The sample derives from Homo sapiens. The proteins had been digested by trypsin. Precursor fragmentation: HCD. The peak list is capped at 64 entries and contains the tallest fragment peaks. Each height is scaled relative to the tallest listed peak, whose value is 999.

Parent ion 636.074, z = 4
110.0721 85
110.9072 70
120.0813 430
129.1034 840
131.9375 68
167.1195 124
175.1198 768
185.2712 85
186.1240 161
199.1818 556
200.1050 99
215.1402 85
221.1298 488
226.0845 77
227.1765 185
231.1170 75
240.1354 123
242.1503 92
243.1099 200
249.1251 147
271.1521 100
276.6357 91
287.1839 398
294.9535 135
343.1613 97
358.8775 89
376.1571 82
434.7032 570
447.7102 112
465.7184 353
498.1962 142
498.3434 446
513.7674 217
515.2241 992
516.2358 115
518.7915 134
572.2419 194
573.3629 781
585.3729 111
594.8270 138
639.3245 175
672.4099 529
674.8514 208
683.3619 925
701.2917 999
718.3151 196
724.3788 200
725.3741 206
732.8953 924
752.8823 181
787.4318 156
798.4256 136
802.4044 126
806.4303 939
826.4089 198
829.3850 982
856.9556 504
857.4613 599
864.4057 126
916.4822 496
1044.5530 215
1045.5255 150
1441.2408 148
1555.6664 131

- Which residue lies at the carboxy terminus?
  R (arginine).

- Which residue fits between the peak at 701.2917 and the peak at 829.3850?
  gap=128.0933; residue=lysine (K); residue mass=128.0950

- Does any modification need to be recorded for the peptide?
  No, none to report.

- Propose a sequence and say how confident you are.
  NREDGEKTFVAQMTVFDKNRR
Match confidence: firm, 99%

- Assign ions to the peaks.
  - 120.08: Imm-F
- 175.12: y1
- 200.11: int AQ
- 221.13: int TF-CO
- 249.13: int TF
- 271.15: b2
- 287.18: y4(2+)
- 465.72: b8(2+)
- 498.20: b4-NH3
- 515.22: b4
- 572.24: b5
- 573.36: y4
- 639.32: y10-NH3(2+)
- 674.85: y11-NH3(2+)
- 683.36: y11(2+)
- 701.29: b6
- 724.38: y12-NH3(2+)
- 732.90: y12(2+)
- 806.43: y13(2+)
- 829.39: b7
- 856.96: y14(2+)
- 857.46: y14(2+) 13C

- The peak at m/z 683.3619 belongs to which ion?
  m/z 683.3619 is labelled y11(2+), which refers to the last 11 residues (AQMTVFDKNRR), charge 2+.

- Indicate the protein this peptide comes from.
  Polycomb protein SUZ12 (SUZ12, Q15022), residues 287 to 307.

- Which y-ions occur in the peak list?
  y1, y4, y11, y12, y13 and y14.

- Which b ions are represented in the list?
  b2, b4, b5, b6, b7 and b8.